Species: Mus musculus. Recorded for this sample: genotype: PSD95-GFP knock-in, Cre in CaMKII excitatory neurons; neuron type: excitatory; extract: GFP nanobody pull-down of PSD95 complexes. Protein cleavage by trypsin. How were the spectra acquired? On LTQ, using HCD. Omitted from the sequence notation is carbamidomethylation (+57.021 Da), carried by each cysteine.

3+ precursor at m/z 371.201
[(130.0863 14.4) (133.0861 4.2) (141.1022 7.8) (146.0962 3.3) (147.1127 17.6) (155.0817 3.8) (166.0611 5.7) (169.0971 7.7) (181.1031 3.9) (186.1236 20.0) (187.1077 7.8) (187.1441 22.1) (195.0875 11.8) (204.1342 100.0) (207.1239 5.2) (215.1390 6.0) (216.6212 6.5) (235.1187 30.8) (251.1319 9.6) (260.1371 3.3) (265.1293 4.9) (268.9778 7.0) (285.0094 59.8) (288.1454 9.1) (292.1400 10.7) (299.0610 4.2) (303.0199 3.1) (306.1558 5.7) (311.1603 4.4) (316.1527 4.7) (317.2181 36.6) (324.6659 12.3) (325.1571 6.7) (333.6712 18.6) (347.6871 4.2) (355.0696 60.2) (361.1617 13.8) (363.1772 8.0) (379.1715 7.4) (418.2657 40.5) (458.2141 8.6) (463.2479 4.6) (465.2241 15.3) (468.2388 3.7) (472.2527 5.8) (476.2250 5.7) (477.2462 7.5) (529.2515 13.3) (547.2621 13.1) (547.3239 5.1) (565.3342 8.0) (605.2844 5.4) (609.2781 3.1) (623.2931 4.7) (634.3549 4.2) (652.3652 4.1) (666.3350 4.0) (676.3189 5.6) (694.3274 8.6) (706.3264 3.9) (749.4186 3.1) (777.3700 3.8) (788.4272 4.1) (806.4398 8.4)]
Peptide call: APHGPSFTIGK, very high
Modified residues: none
Theoretical neutral mass: 1110.5822 Da
Bond coverage: 9 of 10
Protein: Glutamate receptor ionotropic, NMDA 2A (Grin2a, P35436)
Neutral mass: 1110.581 Da
Explained peaks:
- y1, 147.1127
- y2, 204.1342
- y3, 317.2181
- y4, 418.2657
- y5, 565.3342
- y6, 652.3652
- y7, 749.4186
- y8, 806.4398
- y9++, 472.2527
- b2, 169.0971
- b3, 306.1558
- b4, 363.1772
- b6, 547.2621
- b7, 694.3274
- y1-NH3, 130.0863
- y2-H2O, 186.1236
- y2-NH3, 187.1077
- y5-H2O, 547.3239
- y6-H2O, 634.3549
- y8-H2O, 788.4272
- y9-H2O++, 463.2479
- b3-H2O, 288.1454
- b6-H2O, 529.2515
- b6-H2O++, 265.1293
- b7-H2O, 676.3189
- b8-H2O, 777.3700
- a2, 141.1022
- a7, 666.3350
- internal GP, 155.0817
- internal TI-CO, 187.1441
- internal HG, 195.0875
- internal PH-CO, 207.1239
- internal TI, 215.1390
- internal PH, 235.1187
- internal PHG, 292.1400
- internal HGPS, 379.1715
- internal PHGPS, 476.2250
- internal PHGPSF, 623.2931